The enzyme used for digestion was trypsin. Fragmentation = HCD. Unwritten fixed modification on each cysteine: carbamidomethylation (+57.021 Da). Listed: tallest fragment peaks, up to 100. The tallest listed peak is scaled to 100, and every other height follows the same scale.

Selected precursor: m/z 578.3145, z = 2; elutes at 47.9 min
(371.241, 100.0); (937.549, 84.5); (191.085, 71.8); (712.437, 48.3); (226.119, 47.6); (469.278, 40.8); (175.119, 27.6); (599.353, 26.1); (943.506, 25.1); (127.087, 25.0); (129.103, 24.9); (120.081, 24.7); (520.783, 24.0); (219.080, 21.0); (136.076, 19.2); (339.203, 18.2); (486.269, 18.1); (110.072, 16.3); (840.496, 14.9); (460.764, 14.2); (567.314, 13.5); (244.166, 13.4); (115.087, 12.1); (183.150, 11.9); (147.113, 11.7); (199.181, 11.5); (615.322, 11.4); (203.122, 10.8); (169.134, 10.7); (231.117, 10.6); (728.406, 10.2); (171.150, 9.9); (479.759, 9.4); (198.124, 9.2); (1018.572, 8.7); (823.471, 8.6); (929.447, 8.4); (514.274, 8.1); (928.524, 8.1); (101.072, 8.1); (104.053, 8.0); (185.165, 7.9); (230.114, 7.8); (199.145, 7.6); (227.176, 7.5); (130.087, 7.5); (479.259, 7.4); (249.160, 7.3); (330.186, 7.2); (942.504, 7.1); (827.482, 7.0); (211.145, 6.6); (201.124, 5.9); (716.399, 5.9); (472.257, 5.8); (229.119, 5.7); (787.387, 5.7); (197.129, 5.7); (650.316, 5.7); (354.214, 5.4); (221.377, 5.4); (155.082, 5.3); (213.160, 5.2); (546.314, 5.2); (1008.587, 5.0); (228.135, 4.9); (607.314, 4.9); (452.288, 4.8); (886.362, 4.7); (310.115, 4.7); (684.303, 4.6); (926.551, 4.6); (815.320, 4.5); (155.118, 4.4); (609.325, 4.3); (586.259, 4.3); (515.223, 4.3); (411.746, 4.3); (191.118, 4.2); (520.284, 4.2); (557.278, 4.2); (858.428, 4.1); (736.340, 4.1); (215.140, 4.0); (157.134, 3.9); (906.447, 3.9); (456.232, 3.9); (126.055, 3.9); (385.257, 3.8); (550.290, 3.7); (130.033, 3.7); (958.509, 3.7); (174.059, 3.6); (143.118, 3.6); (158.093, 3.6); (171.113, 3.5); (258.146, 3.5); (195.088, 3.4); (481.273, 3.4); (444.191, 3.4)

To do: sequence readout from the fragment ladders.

Precursor m/z 578.3145, charge 2+, neutral mass 1154.614 Da.

The y-ion series, read from the C-terminus, with a start of 19.018 (water plus a proton):
y1 175.119: +156.101 = R
y3 371.241: +196.122 = a gap that may be P + V (this step gives no order)
y4 486.269: +115.028 = D
y5 599.353: +113.084 = L/I
y6 712.437: +113.084 = L/I
y7 840.496: +128.059 = Q
y8 937.549: +97.053 = P
y9 1008.587: +71.038 = A
Step from the last y ion to MH+: 147.03 = M(+15.99)

b ladder, starting at 1.007 for a proton, read from the N-terminus:
b2 219.080: +218.073 = a gap that may be A + M(+15.99), or M + S (this step gives no order)
b4 444.191: +225.111 = a gap that may be P + Q (this step gives no order)
b5 557.278: +113.087 = L/I

Result: M[+15.9949]APQLLD<196.122>R, incomplete where a mass is shown. Any L could be I.

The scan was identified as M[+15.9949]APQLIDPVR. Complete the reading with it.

PV weighs 196.121, for the gap of 196.122.
Total: 1154.612 Da calculated, 1154.614 Da from the precursor.

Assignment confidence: 0.99
Fragment annotation: imm(Q) = 101.072; imm(M) = 104.053; b2-CH4SO = 155.082; y1-NH3 = 158.093; int PV-CO = 169.134; y1 = 175.119; a2 = 191.085; int PV = 197.129; int PQ-CO = 198.124; int LI-CO = 199.181; int ID-CO = 201.124; b2 = 219.080; int PQ = 226.119; int LI = 227.176; int ID = 229.119; int PQL = 339.203; y3-NH3 = 354.214; y3 = 371.241; y7-H2O^2+ = 411.746; b4 = 444.191; int PQLI = 452.288; y8-NH3^2+ = 460.764; y8^2+ = 469.278; y4 = 486.269; parent-CH4SO^2+ = 546.314; b5 = 557.278; int PQLID = 567.314; y5 = 599.353; y6 = 712.437; y7-NH3 = 823.471; y7 = 840.496; y8 = 937.549; y9 = 1008.587